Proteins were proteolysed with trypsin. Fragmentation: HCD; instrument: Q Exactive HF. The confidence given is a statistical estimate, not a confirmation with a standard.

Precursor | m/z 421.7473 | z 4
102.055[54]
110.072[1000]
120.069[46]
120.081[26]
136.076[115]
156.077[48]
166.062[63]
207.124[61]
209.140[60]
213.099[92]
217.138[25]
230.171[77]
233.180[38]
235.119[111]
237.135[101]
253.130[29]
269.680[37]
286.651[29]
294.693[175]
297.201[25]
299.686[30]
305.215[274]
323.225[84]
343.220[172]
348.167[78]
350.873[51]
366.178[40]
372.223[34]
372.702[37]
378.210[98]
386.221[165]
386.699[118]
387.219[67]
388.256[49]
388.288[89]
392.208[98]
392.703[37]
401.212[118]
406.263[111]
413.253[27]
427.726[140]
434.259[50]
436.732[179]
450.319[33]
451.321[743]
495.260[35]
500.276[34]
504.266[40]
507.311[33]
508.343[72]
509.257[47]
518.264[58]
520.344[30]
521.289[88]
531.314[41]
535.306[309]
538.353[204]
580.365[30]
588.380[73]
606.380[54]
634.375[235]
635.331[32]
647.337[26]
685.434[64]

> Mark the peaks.
m/z 451.321: y1 +K[+304.2071]
m/z 588.380: y2 +H
m/z 294.693: y2++
m/z 685.434: y3 +P
m/z 343.220: y3++
m/z 350.873: y6+++ +HVE
m/z 406.263: b1 +[+304.2071]-T
m/z 535.306: b2 +E
m/z 634.375: b3 +V
m/z 386.221: b4++ +H
m/z 500.276: b6++ +VE
m/z 507.311: a2
m/z 606.380: a3
m/z 207.124: internal PH-CO
m/z 209.140: internal VH-CO
m/z 235.119: internal PH
m/z 237.135: internal VH
m/z 348.167: internal EVH-H2O
m/z 366.178: internal EVH
m/z 102.055: immonium E
m/z 110.072: immonium H
m/z 305.215: whole tag

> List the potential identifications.
#1 [+304.2071]-TEVHVEPHK[+304.2071] [99%]

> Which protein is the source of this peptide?
Ubiquitin-associated and SH3 domain-containing protein B (UBASH3B, Q8TF42), residues 200 to 208.

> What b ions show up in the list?
b1, b2, b3, b4 and b6.